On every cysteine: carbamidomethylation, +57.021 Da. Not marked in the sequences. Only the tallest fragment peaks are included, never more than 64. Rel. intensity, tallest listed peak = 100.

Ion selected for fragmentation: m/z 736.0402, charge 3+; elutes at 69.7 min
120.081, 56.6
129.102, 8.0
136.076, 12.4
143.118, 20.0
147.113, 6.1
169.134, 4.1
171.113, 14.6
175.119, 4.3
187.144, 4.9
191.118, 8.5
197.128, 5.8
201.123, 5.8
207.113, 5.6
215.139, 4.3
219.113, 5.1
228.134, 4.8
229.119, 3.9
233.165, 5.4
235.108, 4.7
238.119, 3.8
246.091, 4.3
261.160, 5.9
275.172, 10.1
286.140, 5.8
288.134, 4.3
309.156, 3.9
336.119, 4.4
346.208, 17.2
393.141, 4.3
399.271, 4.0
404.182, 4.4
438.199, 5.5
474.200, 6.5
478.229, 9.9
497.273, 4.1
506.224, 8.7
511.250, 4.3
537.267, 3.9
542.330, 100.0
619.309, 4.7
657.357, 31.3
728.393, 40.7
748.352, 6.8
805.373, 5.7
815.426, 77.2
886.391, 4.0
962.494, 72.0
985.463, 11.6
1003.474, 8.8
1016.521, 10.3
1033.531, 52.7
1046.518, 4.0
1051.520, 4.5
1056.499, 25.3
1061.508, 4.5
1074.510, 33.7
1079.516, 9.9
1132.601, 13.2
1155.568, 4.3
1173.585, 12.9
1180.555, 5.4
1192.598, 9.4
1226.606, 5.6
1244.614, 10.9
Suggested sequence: GLDGYLEGPTAVAFSADPVAGAK, probability 99%
Monoisotopic mass: 2205.0954 Da
Error: +1.5 ppm
Backbone bonds with an ion: 17 of 22
Termini: one end was not made by the enzyme
Residues whose order the peaks leave open: G1-L2, G4-Y5, P9-T10, P18-V19, G21-A22
Peak annotations:
542.330 → y_6
815.426 → y_9
962.494 → y_10
120.081 → immonium F
1033.531 → y_11
728.393 → y_8
1074.510 → b_11
657.357 → y_7
1056.499 → b_11-H2O
143.118 → a_2
346.208 → y_4
171.113 → b_2
1132.601 → y_12
1173.585 → b_12
136.076 → immonium Y
985.463 → b_10-H2O
1244.614 → b_13
275.172 → y_3
478.229 → a_5
1003.474 → b_10
506.224 → b_5
191.118 → int AF-CO
129.102 → y_1-H2O
748.352 → b_7
147.113 → y_1
286.140 → b_3
201.123 → y_2-NH3
197.128 → int PV
805.373 → b_8
207.113 → int FS-CO
1226.606 → b_13-H2O
219.113 → int AF
228.134 → int VAG
619.309 → b_6
235.108 → int FS
336.119 → int DGY
1155.568 → b_12-H2O
169.134 → int PV-CO
1046.518 → a_11
229.119 → int LD

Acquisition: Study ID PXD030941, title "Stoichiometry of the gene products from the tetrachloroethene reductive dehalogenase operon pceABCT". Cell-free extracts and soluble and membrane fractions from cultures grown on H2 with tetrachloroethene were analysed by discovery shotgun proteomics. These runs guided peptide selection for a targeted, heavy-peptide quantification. The peptides result from digestion with trypsin. Instrument: Orbitrap Exploris 480.